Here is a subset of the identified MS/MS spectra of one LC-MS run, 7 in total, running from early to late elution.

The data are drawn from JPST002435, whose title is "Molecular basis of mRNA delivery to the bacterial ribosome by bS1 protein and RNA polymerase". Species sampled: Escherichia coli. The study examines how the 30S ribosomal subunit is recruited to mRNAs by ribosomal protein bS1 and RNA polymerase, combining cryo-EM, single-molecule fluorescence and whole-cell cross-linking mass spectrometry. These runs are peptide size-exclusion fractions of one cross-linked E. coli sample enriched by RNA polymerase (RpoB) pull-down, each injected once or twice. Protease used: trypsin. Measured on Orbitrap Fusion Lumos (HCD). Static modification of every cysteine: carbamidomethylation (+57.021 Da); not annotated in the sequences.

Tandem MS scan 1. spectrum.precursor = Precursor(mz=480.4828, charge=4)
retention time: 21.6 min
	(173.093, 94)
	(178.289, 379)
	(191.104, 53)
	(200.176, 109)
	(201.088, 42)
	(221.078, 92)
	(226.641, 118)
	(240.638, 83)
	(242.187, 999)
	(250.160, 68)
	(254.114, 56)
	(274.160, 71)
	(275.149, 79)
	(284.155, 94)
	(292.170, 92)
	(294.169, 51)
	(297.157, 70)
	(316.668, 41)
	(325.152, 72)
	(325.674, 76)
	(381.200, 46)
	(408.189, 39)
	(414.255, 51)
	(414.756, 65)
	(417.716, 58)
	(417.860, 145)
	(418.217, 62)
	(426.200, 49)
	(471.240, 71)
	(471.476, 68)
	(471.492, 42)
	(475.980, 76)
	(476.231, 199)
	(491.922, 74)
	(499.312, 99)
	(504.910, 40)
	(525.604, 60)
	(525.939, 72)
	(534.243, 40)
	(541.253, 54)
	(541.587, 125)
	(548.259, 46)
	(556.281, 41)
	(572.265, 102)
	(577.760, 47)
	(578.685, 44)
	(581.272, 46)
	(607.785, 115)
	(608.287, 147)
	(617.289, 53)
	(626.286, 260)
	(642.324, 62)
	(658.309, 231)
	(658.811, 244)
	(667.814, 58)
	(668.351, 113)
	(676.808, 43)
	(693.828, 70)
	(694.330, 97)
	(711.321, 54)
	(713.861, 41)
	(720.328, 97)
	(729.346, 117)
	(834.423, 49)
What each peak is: 221.078 y2, 534.243 y10^2+, 577.760 y11^2+, 626.286 y12^2+, 417.860 y12^3+, 676.808 y13^2+, 720.328 y14^2+, 294.169 b2, 381.200 b3, 191.104 b3^2+, 240.638 b4^2+, 284.155 b5^2+, 668.351 b6, 418.217 b12^3+, 711.321 y14-18^2+, 275.149 b5-18^2+, 325.674 b6-18^2+, 834.423 b8-18, 417.716 b8-18^2+, 475.980 parent-18^4+, 476.231 parent-17^4+
Top hit: RHSVSTPSLEASHHATSD, 99%
Modified residues: none; Bonds covered: 9 of 17; Source protein: HTH-type transcriptional regulator GalR (galR, P03024); Location: 326-343; Order taken from the database: R1-H2, L9-S12, H13-T16, S17-D18

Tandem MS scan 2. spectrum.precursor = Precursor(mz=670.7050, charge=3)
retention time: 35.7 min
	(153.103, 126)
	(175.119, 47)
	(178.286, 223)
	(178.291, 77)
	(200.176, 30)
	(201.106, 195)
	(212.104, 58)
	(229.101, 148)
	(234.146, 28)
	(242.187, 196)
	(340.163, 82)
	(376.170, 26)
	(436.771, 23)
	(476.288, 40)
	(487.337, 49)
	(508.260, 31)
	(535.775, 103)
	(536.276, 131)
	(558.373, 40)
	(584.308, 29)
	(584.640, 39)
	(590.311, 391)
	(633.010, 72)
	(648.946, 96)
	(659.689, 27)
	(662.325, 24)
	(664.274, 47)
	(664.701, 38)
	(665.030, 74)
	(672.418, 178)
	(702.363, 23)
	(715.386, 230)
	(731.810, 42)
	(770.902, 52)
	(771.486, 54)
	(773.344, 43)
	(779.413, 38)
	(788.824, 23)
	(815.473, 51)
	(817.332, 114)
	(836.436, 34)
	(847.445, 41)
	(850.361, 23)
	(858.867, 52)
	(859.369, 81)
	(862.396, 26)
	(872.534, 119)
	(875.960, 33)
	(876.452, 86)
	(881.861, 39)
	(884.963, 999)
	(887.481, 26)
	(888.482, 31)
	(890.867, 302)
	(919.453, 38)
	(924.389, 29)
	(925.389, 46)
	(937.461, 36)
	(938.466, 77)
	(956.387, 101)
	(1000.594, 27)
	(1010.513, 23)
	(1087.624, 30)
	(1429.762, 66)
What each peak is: 175.119 y1, 487.337 y4, 558.373 y5, 672.418 y6, 771.486 y7, 872.534 y8, 436.771 y8^2+, 1000.594 y9, 1087.624 y10, 1429.762 y13, 715.386 y13^2+, 779.413 y14^2+, 836.436 y15^2+, 884.963 y16^2+, 590.311 y16^3+, 633.010 y17^3+, 242.187 b2, 1010.513 b9, 770.902 y14-17^2+, 875.960 y16-18^2+, 876.452 y16-17^2+, 664.701 parent-18^3+, 665.030 parent-17^3+, 201.106 internal PM-28, 212.104 internal PN, 229.101 internal PM, 340.163 internal PNQ
Top hit: IKPNQPMNSQTVNAALKR, 99%
Modified residues: none; Bonds covered: 13 of 17; Source protein: Prophage integrase IntA (intA, P32053); Location: 310-327; Order taken from the database: P6-N8, A15-K17

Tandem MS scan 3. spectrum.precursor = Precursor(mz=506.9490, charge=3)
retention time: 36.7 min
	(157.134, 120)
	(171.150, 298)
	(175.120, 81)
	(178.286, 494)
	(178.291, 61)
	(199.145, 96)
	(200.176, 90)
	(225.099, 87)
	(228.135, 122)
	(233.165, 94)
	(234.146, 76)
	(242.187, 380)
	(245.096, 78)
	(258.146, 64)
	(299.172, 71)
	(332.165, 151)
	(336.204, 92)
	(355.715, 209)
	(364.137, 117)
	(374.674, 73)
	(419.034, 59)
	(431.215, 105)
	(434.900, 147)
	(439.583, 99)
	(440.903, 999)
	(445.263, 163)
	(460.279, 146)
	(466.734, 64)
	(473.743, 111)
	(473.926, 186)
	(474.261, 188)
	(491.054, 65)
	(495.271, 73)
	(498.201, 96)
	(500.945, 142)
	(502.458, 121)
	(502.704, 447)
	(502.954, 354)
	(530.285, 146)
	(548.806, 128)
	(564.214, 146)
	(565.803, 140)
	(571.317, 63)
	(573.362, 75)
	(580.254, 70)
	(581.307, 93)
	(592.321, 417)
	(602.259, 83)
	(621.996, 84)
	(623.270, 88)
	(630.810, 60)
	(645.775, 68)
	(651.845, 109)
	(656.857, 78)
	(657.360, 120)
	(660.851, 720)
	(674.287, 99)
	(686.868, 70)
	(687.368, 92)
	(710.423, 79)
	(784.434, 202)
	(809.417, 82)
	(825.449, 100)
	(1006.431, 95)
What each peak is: 460.279 y4, 573.362 y5, 710.423 y6, 355.715 y6^2+, 825.449 y7, 548.806 y10^2+, 592.321 y11^2+, 660.851 y12^2+, 440.903 y12^3+, 473.926 y13^3+, 199.145 b2, 336.204 b3, 581.307 b6, 809.417 b8, 473.743 b9^2+, 530.285 b10^2+, 565.803 b11^2+, 686.868 b13^2+, 258.146 y2-18, 651.845 y12-18^2+, 171.150 a2, 500.945 parent-18^3+, 474.261 y13^3+ iso1, 687.368 b13^2+ iso1
Top hit: VVHSSAIDHLAIEK, 99%
Modified residues: none; Bonds covered: 11 of 13; Source protein: Evolved beta-galactosidase subunit alpha (ebgA, P06864); Location: 257-270; Order taken from the database: S5-A6, I12-E13

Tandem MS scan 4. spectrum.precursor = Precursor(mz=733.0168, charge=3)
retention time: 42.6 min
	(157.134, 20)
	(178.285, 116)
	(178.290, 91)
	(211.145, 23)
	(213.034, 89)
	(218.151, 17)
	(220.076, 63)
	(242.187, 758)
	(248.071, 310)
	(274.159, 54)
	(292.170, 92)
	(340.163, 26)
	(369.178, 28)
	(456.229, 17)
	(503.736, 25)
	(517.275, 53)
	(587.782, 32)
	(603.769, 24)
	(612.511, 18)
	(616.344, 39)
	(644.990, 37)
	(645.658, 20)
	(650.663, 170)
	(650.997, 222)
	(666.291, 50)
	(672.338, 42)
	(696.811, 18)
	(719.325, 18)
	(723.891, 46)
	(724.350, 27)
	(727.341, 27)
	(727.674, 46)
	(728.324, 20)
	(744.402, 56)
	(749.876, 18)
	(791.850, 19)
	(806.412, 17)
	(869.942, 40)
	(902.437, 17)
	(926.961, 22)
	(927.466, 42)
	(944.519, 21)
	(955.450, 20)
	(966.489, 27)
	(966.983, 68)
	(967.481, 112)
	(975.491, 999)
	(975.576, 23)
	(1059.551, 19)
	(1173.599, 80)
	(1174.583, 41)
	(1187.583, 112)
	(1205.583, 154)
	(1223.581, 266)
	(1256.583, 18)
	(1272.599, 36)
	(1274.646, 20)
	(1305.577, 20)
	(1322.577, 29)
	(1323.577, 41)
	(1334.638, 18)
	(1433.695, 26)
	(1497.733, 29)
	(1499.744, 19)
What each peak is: 517.275 y4, 616.344 y5, 744.402 y6, 944.519 y8, 1059.551 y9, 1174.583 y10, 1497.733 y13, 869.942 y16^2+, 926.961 y17^2+, 975.491 y18^2+, 650.663 y18^3+, 248.071 b2, 966.489 y18-18^2+, 966.983 y18-17^2+, 220.076 a2, 727.341 parent-17^3+, 340.163 internal PNGA, 650.997 y18^3+ iso1, 727.674 parent-17^3+ iso1, 927.466 y17^2+ iso1, 967.481 y18-17^2+ iso1
Top hit: SCPNGAISHVDDSIQVNQQK, 99%
Modified residues: only the fixed ones; Bonds covered: 10 of 19; Source protein: Putative oxidoreductase AegA (aegA, P37127); Location: 67-86; Order taken from the database: S1-C2, G5-I7, S8-V10, S13-I14, N17-K20

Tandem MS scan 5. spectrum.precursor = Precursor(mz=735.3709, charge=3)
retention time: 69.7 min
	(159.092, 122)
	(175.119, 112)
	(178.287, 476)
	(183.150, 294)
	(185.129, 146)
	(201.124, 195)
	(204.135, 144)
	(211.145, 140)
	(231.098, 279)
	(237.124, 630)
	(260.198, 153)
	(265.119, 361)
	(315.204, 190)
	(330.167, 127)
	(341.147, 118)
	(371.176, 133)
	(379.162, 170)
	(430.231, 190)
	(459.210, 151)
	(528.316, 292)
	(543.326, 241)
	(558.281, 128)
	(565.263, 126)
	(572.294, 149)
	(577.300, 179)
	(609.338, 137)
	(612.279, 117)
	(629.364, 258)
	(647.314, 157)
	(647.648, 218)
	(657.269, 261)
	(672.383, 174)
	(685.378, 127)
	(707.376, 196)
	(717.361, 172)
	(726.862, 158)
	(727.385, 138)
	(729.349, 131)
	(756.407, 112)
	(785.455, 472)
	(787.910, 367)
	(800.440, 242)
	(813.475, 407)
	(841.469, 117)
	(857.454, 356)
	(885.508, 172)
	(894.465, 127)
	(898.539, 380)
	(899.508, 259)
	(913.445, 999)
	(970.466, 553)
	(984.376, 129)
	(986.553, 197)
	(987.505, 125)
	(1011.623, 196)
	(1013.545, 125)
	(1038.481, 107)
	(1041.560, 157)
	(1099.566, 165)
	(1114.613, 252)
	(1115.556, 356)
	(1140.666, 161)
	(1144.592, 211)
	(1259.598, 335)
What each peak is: 175.119 y1, 609.338 y5, 756.407 y6, 857.454 y7, 1013.545 y9, 787.910 y14^2+, 894.465 y16^2+, 987.505 y17^2+, 231.098 b2, 612.279 b5-18, 159.092 immonium W
Top hit: ETWNVPHQAQGVTFASIYR, 90%
Modified residues: none; Bonds covered: 8 of 18; Source protein: PTS-dependent dihydroxyacetone kinase operon regulatory protein (dhaR, P76016); Location: 30-48; Order taken from the database: E1-T2, N4-V5, P6-Q10, G11-V12, A15-Y18

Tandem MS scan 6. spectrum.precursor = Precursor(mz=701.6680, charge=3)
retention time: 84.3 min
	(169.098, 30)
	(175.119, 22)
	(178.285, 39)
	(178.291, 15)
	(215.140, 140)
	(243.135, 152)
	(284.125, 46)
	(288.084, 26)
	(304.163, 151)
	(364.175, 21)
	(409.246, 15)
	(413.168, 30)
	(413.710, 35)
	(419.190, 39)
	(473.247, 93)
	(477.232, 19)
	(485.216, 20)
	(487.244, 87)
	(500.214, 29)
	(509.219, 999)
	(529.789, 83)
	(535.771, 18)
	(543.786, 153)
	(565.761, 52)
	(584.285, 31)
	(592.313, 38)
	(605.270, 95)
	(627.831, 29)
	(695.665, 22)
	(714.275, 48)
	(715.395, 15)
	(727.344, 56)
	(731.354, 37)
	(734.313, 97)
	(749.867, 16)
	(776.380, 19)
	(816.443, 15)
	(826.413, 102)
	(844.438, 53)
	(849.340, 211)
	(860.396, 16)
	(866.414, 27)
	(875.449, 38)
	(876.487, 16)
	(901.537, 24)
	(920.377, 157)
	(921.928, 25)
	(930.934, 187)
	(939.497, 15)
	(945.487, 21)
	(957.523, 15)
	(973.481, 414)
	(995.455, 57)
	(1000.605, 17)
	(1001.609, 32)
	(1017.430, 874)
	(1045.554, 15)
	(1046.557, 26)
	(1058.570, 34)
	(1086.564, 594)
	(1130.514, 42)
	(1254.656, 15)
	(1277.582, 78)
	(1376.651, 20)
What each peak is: 175.119 y1, 304.163 y2, 419.190 y3, 605.270 y4, 734.313 y5, 849.340 y6, 920.377 y7, 1017.430 y8, 509.219 y8^2+, 1130.514 y9, 565.761 y9^2+, 1277.582 y10, 1376.651 y11, 866.414 y14^2+, 930.934 y15^2+, 995.455 y16^2+, 243.135 b2, 727.344 b6, 364.175 b6^2+, 826.413 b7, 413.710 b7^2+, 973.481 b8, 487.244 b8^2+, 1086.564 b9, 543.786 b9^2+, 592.313 b10^2+, 1254.656 b11, 627.831 b11^2+, 749.867 b13^2+, 500.214 y8-18^2+, 921.928 y15-18^2+, 215.140 a2, 945.487 a8, 1058.570 a9, 695.665 parent-18^3+, 169.098 internal PA, 284.125 internal PAD, 413.168 internal PADE, 485.216 internal EAFH, 714.275 internal PADEWD
Top hit: LEEAFHVFIPADEWDER, 99%
Modified residues: none; Bonds covered: 14 of 16; Source protein: Ribosomal RNA large subunit methyltransferase M (rlmM, P0ADR7); Location: 192-208; Order taken from the database: A4-H6

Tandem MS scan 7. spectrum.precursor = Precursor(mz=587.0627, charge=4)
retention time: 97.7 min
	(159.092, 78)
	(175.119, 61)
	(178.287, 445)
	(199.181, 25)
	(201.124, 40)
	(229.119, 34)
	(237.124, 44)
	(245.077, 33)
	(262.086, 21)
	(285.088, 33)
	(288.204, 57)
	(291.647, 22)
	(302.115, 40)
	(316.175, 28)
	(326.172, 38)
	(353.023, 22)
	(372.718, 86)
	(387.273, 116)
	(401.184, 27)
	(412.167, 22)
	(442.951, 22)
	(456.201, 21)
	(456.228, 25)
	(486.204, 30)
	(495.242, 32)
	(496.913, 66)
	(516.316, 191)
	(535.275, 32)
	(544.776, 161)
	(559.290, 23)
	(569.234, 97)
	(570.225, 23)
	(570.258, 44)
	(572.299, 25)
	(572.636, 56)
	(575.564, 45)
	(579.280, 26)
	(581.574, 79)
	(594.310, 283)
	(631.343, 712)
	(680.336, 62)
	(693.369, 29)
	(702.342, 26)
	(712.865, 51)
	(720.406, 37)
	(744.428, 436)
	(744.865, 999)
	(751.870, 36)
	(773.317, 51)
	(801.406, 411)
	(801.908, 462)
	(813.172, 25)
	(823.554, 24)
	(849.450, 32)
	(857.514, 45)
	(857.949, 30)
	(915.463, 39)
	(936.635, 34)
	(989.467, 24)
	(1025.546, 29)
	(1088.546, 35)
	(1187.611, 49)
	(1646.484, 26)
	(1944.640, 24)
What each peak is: 175.119 y1, 288.204 y2, 387.273 y3, 516.316 y4, 631.343 y5, 316.175 y5^2+, 744.428 y6, 372.718 y6^2+, 857.514 y7, 989.467 b8, 495.242 b8^2+, 1088.546 b9, 544.776 b9^2+, 1187.611 b10, 594.310 b10^2+, 744.865 b12^2+, 496.913 b12^3+, 801.406 b13^2+, 857.949 b14^2+, 572.299 b14^3+, 915.463 b15^2+, 201.124 internal VE-28, 229.119 internal VE, 245.077 internal DE, 302.115 internal WD, 401.184 internal VWD, 159.092 immonium W, 801.908 b13^2+ iso1
Top hit: KM[+15.9949]VEREEAVVWDILDEVIR, 99%
Modified residues: oxidation on M2; Bonds covered: 10 of 18; Source protein: DNA-directed RNA polymerase subunit beta' (rpoC, P0A8T8); Location: 399-417; Order taken from the database: K1-A8, W11-D12